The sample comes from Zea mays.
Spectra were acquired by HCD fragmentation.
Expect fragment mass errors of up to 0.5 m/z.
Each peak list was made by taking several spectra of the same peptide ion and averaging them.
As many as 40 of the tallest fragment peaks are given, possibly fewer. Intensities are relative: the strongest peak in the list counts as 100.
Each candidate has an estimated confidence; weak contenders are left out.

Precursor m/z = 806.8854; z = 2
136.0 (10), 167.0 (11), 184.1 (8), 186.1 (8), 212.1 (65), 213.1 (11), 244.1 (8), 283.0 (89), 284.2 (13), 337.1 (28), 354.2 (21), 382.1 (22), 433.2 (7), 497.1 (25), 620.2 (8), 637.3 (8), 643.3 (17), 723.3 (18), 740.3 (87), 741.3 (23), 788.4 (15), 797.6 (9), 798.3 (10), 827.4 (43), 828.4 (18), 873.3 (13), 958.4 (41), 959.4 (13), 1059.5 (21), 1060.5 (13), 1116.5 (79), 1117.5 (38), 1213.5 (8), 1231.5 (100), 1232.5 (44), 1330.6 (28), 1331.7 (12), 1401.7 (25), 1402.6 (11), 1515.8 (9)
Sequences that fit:
* PNAVDGTMSPPLREE, secure
Mods: none
Chemical formula: C67H109N19O25S
Explained intensity: 88%
Backbone bonds with an ion: 11 of 14
Protein match: Thiamine thiazole synthase 1, chloroplastic (THI1-1, Q41738)
Location: 327-341
Species: Zea mays
Stretches of unproven order: P11-L12, R13-E15
Assigned peaks:
136.0 10 unknown
167.0 11 unknown
184.1 8 a2
186.1 8 unknown
212.1 65 b2
213.1 11 unknown
244.1 8 unknown
283.0 89 b3
284.2 13 unknown
337.1 28 unknown
354.2 21 a4
382.1 22 b4
433.2 7 y3
497.1 25 b5
620.2 8 unknown
637.3 8 b7-H2O
643.3 17 y5
723.3 18 y6-NH3
740.3 87 y6
741.3 23 y6 M+1
788.4 15 unknown
797.6 9 precursor-H2O(2+)
798.3 10 unknown
827.4 43 y7
828.4 18 y7 M+1
873.3 13 b9
958.4 41 y8
959.4 13 y8 M+1
1059.5 21 y9
1060.5 13 y9 M+1
1116.5 79 y10
1117.5 38 y10 M+1
1213.5 8 y11-H2O
1231.5 100 y11
1232.5 44 y11 M+1
1330.6 28 y12
1331.7 12 y12 M+1
1401.7 25 y13
1402.6 11 y13 M+1
1515.8 9 y14